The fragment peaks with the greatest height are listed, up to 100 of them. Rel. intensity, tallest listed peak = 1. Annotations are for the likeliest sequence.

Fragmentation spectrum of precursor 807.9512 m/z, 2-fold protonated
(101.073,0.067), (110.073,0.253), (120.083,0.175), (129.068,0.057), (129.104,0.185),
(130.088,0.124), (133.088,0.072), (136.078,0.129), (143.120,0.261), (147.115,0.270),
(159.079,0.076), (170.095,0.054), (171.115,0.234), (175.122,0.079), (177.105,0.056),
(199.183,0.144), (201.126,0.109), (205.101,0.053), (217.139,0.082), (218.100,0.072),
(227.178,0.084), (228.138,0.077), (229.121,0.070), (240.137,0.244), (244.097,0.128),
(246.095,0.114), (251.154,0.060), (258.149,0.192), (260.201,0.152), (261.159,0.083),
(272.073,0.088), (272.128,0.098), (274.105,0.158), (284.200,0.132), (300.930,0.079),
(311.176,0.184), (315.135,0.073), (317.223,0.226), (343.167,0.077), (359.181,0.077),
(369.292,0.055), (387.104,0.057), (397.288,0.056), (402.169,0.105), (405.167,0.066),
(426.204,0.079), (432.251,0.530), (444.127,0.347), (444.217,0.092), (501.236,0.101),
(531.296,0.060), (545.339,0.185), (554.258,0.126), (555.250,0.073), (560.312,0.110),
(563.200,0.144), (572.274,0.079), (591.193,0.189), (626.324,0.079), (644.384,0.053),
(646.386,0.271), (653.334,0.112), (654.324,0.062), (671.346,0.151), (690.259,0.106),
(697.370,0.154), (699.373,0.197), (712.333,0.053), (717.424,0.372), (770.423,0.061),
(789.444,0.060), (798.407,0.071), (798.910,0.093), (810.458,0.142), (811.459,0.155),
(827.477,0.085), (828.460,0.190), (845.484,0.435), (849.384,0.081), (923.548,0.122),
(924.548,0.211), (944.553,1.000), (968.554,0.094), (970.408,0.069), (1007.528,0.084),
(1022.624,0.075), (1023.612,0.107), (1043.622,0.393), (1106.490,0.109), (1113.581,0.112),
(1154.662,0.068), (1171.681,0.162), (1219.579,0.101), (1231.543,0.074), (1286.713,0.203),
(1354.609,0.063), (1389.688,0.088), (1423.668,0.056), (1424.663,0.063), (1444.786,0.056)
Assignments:
147.12: y1+ +K
260.20: y2+ +L
317.22: y3+ +G
432.25: y4+ +N(deam)
545.34: y5+ +L
646.39: y6+ +T
717.42: y7+ +A
845.48: y8+ +Q
944.55: y9+ +V
1043.62: y10+ +V
1171.68: y11+ +Q
1286.71: y12+ +D
1444.79: y14+ +SA
171.12: b2+ +GL
258.15: b3+ +S
444.22: b5+ +AD
572.27: b6+ +Q
671.35: b7+ +V
129.10: y1-H2O+
130.09: y1-NH3+
827.48: y8-H2O+
828.46: y8-NH3+
1154.66: y11-NH3+
240.14: b3-H2O+
311.18: b4-H2O+
426.20: b5-H2O+
555.25: b6-NH3+
653.33: b7-H2O+
654.32: b7-NH3+
143.12: a2+
159.08: internal SA
201.13: internal LS
228.14: internal QV
229.12: internal LN(deam)
244.10: internal DQ
274.11: internal SAD
315.14: internal ADQ
343.17: internal DQV
402.17: internal SADQ
101.07: imm(Q)
Top hit: GLSADQVVQATLN(deam)GLK
Certainty: very strong
Modified residues: deamidation on N13 | Formula: C69H119N19O25 | Error: +15.7 ppm | Backbone bonds with an ion: 14 of 15 | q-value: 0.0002 | Measured neutral mass: 1613.888 Da | Order not fixed by the main ion series: G1-L2

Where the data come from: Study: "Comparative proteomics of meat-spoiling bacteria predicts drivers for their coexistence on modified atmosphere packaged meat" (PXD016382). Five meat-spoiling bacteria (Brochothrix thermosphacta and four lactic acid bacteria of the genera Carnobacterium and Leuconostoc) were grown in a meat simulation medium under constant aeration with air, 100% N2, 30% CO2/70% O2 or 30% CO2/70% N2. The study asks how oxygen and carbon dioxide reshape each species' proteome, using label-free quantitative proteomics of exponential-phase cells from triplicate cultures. Digestion: trypsin. Instrument: Q Exactive HF-X; fragmentation: HCD.